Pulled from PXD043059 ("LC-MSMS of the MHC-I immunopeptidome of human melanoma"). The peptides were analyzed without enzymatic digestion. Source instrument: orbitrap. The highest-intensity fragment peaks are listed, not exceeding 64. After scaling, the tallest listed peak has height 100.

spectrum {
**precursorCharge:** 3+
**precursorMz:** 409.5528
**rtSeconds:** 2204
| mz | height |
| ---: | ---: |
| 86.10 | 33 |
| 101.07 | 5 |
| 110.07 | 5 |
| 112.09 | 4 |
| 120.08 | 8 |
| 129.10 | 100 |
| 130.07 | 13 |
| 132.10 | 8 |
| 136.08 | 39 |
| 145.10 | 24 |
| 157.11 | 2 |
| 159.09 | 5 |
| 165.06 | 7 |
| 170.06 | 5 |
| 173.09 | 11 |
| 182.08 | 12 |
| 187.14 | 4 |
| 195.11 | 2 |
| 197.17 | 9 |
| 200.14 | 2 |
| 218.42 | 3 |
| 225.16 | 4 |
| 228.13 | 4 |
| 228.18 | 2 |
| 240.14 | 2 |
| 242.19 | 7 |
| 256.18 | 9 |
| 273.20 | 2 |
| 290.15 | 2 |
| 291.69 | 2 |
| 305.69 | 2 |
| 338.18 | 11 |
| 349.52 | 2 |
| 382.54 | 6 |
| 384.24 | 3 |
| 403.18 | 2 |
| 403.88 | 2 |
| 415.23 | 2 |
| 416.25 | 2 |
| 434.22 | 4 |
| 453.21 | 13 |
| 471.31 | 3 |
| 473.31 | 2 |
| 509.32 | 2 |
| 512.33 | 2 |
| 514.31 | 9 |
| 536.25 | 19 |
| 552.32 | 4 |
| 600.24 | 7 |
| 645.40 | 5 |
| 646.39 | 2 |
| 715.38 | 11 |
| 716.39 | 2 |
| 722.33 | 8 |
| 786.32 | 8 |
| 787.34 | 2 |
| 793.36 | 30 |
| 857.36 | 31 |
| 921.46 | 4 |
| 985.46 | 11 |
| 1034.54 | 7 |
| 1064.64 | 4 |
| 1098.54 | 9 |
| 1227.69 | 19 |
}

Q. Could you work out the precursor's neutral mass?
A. 1225.637 Da, the result of (m/z minus 1.00728) times 3.

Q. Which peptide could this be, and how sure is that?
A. KIKAWM[+15.9949]DRY (prob. 99%)

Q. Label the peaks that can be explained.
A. y1 182.08, y2 338.18, y3 453.21, y4 600.24, y5 786.32, y6 857.36, y7 985.46, y8 1098.54, b2 242.19, y4-64 536.25, y5-64 722.33, y6-64 793.36, y7-64 921.46, y8-64 1034.54, b2-17 225.16, b5-17^2 305.69, parent-17^3 403.88, L/I immonium 86.10, R-17 immonium 112.09, Y immonium 136.08, W immonium 159.09
Probably mixed in: RVQKYRITY, 3+, precursor 409.57. Ions: b2 256.18, b3 384.24, b4 512.33, y4 552.32, y5 715.38